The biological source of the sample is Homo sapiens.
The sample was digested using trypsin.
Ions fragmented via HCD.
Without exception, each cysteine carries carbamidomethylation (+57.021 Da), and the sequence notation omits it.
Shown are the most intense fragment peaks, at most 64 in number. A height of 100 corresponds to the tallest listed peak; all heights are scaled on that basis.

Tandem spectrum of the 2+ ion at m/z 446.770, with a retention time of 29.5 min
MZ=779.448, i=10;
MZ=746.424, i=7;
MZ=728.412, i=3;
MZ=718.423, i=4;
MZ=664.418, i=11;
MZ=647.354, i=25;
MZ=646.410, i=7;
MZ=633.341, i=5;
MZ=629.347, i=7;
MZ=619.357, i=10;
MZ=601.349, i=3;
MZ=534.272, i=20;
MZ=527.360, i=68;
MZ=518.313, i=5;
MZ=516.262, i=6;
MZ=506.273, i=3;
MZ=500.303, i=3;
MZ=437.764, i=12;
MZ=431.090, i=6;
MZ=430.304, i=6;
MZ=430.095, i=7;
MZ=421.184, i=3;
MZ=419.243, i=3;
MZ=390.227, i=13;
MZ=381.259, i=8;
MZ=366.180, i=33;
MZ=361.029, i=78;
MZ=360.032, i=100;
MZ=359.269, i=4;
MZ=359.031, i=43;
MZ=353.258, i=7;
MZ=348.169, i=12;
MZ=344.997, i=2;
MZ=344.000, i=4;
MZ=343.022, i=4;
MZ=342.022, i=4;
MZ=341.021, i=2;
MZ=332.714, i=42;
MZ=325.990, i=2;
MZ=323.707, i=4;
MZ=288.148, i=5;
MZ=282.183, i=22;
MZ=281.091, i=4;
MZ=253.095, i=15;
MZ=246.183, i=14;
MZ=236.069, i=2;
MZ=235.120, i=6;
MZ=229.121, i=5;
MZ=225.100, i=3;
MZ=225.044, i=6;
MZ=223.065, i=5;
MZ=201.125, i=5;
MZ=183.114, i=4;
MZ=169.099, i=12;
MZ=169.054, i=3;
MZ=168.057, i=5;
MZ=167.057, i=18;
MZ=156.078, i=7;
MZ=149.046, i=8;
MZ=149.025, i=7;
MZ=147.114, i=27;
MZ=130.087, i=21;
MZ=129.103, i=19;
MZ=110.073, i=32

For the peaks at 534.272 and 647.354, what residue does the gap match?
The difference is 113.082, which corresponds to leucine or isoleucine (L/I), residue mass 113.084.

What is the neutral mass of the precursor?
891.525 Da = 2 × (m/z − 1.00728).

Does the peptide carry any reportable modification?
No, there is none to report.

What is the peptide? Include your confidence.
* LDHPAIVK: 0.99

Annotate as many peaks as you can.
110.073 imm(H) | 129.103 y1-H2O | 130.087 y1-NH3 | 147.114 y1 | 169.099 internal-PA | 201.125 a2 | 225.100 internal-DH-CO | 229.121 b2 | 235.120 internal-HP | 246.183 y2 | 253.095 internal-DH | 282.183 internal-PAI | 332.714 y6^2 | 348.169 b3-H2O | 359.269 y3 | 366.180 b3 | 390.227 y7^2 | 419.243 internal-HPAI | 421.184 internal-DHPA | 430.304 y4 | 437.764 precursor-H2O^2 | 506.273 a5 | 516.262 b5-H2O | 527.360 y5 | 534.272 b5 | 619.357 a6 | 629.347 b6-H2O | 647.354 b6 | 664.418 y6 | 728.412 b7-H2O | 746.424 b7 | 779.448 y7

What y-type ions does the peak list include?
y1, y2, y3, y4, y5, y6 and y7.